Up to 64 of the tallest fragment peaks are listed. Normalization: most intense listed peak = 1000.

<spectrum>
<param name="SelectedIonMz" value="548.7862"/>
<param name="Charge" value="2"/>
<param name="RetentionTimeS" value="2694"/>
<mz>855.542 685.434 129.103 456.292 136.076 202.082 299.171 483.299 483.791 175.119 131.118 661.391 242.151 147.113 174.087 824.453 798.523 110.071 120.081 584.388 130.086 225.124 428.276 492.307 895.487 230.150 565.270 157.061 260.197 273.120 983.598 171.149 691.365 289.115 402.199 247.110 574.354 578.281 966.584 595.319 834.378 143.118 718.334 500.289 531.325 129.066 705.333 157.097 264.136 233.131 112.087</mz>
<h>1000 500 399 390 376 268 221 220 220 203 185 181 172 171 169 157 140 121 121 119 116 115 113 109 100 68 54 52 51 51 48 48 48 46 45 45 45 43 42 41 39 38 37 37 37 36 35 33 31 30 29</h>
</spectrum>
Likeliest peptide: NSAYSSNLLK 0.99
Explained intensity: 31%
Bond coverage: 6 of 9
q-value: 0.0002
Source protein: Endoglucanase (LOC101259149, A0A3Q7GBV0)
Organism: Solanum lycopersicum
Residues whose order the peaks leave open: N1-S2, S6-L8
Peaks accounted for:
147.113,y1
260.197,y2
574.354,y5
661.391,y6
824.453,y7
895.487,y8
202.082,b2
273.120,b3
129.103,y1-H2O
130.086,y1-NH3
174.087,a2
289.115,int SSN
402.199,int SSNL
136.076,imm. Y

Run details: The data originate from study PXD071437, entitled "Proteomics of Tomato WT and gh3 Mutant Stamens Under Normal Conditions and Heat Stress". Sample source (organism): Solanum lycopersicum. Conditions of this sample: strain: Micro-Tom; material: stamens from 10 mm floral buds. Cleaved with trypsin. The spectra were recorded on Q Exactive.